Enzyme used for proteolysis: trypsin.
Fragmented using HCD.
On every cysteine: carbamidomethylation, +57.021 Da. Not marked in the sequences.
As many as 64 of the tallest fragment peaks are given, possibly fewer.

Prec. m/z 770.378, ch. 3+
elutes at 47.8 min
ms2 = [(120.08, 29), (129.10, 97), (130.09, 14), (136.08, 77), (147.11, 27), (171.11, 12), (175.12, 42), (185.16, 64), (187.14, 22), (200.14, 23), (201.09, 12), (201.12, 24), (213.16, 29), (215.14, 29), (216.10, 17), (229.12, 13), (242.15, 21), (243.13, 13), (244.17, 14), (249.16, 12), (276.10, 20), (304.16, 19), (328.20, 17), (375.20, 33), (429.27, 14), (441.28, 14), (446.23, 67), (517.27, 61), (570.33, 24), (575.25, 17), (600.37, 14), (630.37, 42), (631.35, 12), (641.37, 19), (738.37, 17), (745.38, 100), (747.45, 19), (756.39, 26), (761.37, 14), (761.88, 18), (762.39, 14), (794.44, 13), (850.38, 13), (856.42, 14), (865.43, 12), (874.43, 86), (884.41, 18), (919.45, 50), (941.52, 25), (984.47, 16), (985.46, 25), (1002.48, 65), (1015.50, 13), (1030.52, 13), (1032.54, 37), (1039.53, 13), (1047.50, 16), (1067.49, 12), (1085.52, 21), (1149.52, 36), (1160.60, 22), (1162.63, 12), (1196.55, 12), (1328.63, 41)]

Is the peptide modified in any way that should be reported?
Yes, this peptide has oxidation on M11.

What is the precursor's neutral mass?
It is 2308.112 Da, since (m/z − 1.00728) × 3 gives that value.

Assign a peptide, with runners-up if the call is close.
  AKQLEADYLQM[+15.9949]QEDLAAAER - very strong, 99%

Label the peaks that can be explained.
136.08,Imm-Y
175.12,y1+
200.14,b2+
201.09,internal EA
201.12,internal DL-CO
215.14,internal LE-CO
229.12,internal DL
242.15,internal QL
243.13,internal LE
276.10,internal QM[+15.9949]
304.16,y2+
328.20,b3+
375.20,y3+
441.28,b4+
446.23,y4+
517.27,y5+
570.33,b5+
745.38,y7+
756.39,b7+
856.42,y8-H2O+
874.43,y8+
919.45,b8+
984.47,y9-H2O+
985.46,y9-NH3+
1002.48,y9+
1015.50,b9-NH3+
1032.54,b9+
1085.52,y10-CH4SO+
1149.52,y10+
1160.60,b10+

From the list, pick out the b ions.
b2, b3, b4, b5, b7, b8, b9 and b10.

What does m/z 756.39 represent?
mz=756.39; ion=b7+; description=the first 7 residues (AKQLEAD), charge 1+

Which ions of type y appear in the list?
y1, y2, y3, y4, y5, y7, y8, y9 and y10.